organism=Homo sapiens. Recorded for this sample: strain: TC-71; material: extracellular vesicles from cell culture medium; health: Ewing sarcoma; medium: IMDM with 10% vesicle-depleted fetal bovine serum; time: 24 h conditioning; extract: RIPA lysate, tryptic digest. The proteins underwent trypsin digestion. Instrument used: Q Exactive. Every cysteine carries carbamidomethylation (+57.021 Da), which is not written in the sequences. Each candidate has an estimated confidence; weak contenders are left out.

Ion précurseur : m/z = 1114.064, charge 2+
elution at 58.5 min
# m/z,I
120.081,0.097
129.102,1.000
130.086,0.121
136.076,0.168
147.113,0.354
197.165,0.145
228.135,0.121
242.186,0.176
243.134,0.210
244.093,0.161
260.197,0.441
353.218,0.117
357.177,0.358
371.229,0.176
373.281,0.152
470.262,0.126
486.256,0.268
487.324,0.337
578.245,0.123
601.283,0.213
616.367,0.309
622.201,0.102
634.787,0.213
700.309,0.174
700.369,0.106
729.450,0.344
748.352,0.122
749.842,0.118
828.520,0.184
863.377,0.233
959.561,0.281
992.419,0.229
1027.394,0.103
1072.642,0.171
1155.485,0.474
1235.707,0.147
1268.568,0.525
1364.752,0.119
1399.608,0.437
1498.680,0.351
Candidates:
1. KLEDDFDEYIMVIENIIK - 99%
Matched intensity: 95% | Backbone bonds with an ion: 16 of 17 | Protein: Complement C3 (C3, Q2UVX4) | Location: 1551-1568 | Species: Bos taurus | Neutral mass: 2226.113 Da
Interpreted peaks:
y1-H2O+: 129.10
b10+: 1268.57
b9+: 1155.49
y2+: 260.20
b11+: 1399.61
IEN internal: 357.18
y1+: 147.11
b12+: 1498.68
y6+: 729.45
y4+: 487.32
y5+: 616.37
y8+: 959.56
b4+: 486.26
b7+: 863.38
b8+: 992.42
b10++: 634.79
b5+: 601.28
LE internal: 243.13
y7+: 828.52
b2+: 242.19
b3+: 371.23
b11++: 700.31
y9+: 1072.64
immonium Y: 136.08
EN internal: 244.09
y3+: 373.28
y10+: 1235.71
IENI internal: 470.26
b9++: 578.25
b6+: 748.35
NI internal: 228.14
y1-NH3+: 130.09
y11+: 1364.75
b12++: 749.84
b3-H2O+: 353.22
immonium F: 120.08